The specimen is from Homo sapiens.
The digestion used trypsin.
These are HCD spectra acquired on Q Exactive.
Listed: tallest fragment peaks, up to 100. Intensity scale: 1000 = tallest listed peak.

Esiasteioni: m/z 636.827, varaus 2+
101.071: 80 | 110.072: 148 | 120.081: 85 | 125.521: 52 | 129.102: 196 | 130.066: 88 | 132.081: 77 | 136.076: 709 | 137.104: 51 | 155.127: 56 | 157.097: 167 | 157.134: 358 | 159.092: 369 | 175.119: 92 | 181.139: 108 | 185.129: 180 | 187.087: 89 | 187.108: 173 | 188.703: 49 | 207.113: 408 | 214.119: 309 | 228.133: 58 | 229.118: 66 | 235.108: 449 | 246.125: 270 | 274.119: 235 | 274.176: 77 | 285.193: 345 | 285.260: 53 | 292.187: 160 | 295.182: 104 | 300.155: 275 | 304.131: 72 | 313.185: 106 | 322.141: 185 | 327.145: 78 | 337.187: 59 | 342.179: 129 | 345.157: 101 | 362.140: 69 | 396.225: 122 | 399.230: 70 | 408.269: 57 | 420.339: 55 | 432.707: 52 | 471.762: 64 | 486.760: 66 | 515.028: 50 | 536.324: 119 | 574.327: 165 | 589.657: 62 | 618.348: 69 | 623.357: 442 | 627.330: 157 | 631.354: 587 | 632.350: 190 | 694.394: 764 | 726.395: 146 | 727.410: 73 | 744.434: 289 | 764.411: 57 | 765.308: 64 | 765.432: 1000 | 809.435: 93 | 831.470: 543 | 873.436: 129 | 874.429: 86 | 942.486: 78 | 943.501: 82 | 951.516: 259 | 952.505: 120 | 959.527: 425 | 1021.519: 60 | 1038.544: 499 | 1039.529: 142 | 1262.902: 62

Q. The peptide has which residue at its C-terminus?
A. Arginine, symbol R.

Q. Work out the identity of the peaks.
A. 181.139 -> y1 +R(+6.02), 295.182 -> y2 +N, 408.269 -> y3 +I, 536.324 -> y4 +Q, 623.357 -> y5 +S, 694.394 -> y6 +A, 765.432 -> y7 +A, 951.516 -> y8 +W, 1038.544 -> y9 +S, 235.108 -> b2 +YA, 322.141 -> b3 +S, 1021.519 -> y9-NH3, 304.131 -> b3-H2O, 207.113 -> a2, 327.145 -> internal ASW-H2O, 345.157 -> internal ASW, 101.071 -> Q immonium, 136.076 -> Y immonium, 159.092 -> W immonium

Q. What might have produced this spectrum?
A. YASWAASQINR(+6.02), 99%

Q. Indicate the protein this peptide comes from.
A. ER membrane protein complex subunit 2 (EMC2, Q15006), residues 256 to 266.

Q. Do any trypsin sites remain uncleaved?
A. No, none.

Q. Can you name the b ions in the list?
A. b2 and b3.

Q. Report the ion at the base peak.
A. Ion y7 is the peak at m/z 765.432: the last 7 residues (AASQINR), charge 1+.